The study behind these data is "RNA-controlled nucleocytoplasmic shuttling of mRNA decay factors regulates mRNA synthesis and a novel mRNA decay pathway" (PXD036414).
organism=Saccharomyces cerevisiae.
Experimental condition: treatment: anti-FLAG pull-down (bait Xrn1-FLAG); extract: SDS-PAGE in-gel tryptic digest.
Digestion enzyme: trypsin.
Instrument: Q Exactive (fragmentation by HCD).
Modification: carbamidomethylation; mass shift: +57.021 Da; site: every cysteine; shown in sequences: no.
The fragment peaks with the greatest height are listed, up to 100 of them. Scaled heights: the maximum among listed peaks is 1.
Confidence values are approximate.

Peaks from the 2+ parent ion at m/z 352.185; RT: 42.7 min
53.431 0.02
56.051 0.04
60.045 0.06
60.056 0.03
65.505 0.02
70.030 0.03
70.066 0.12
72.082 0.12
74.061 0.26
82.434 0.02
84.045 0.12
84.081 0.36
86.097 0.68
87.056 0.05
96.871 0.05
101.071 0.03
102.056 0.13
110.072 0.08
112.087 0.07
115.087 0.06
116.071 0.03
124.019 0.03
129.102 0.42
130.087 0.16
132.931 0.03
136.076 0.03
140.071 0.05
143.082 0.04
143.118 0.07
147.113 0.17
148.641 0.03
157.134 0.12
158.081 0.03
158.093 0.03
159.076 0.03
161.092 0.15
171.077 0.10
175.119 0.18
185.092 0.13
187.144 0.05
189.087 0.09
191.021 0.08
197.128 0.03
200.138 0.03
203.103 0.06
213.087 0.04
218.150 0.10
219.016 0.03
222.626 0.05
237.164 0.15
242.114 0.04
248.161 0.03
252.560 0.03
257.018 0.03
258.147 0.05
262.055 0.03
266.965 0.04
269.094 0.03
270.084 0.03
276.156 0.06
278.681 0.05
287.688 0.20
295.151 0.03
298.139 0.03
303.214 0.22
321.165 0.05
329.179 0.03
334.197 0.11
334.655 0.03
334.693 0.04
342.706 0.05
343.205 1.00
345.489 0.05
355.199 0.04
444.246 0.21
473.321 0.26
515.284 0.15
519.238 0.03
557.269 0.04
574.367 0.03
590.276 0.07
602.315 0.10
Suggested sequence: TSAPEAK [high]
Mods: none
Chemical formula: C29H50N8O12
Intensity explained: 36%
Backbone bonds with an ion: 5 of 6
From protein: Dihydrolipoyllysine-residue acetyltransferase component of pyruvate dehydrogenase complex, mitochondrial (LAT1, P12695)
Position in protein: 157-163
Taxon: Saccharomyces cerevisiae
Order not fixed by the main ion series: P4-E5
Peak annotations:
mz,ion
60.045,immonium S
70.066,immonium P
74.061,a1
84.045,immonium E-18
84.081,immonium K-17
102.056,immonium E
129.102,y1-18
130.087,y1-17
147.113,y1
161.092,a2
171.077,b2-18
189.087,b2
200.138,y2-18
218.150,y2
222.626,y4^2+
242.114,b3-18
258.147,y5^2+
298.139,int APE
329.179,y3-18
444.246,y4
515.284,y5
602.315,y6